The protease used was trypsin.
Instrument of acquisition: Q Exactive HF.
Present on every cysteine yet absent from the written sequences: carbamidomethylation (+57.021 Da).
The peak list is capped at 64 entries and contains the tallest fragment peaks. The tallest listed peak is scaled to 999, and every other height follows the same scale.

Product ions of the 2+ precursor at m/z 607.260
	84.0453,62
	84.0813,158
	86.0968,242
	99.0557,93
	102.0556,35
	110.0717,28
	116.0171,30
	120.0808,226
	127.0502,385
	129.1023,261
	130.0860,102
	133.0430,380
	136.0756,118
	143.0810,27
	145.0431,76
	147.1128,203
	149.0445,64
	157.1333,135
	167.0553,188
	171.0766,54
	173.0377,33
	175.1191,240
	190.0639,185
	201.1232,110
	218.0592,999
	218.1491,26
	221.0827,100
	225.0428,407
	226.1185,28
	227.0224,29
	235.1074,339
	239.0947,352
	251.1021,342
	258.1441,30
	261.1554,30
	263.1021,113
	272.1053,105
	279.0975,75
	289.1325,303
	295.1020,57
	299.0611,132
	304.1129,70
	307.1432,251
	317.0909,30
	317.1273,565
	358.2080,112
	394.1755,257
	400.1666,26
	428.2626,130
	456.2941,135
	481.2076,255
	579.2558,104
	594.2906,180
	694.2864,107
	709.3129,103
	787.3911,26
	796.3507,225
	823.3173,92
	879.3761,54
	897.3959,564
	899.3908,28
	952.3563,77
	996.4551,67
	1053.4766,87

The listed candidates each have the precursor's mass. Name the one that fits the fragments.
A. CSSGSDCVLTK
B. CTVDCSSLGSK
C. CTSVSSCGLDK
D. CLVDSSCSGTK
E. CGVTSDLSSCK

CGVTSDLSSCK, candidate E.

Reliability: 0.99
Annotated peaks: 84.0813 = Imm-K-NH3; 86.0968 = Imm-L/I; 129.1023 = y1-H2O; 130.0860 = y1-NH3; 133.0430 = a1; 147.1128 = y1; 190.0639 = a2; 201.1232 = internal VT; 218.0592 = b2; 258.1441 = internal GVT; 289.1325 = a3; 304.1129 = internal TSD; 307.1432 = y2; 317.1273 = b3; 394.1755 = y3; 400.1666 = b4-H2O; 481.2076 = y4; 594.2906 = y5; 709.3129 = y6; 796.3507 = y7; 897.3959 = y8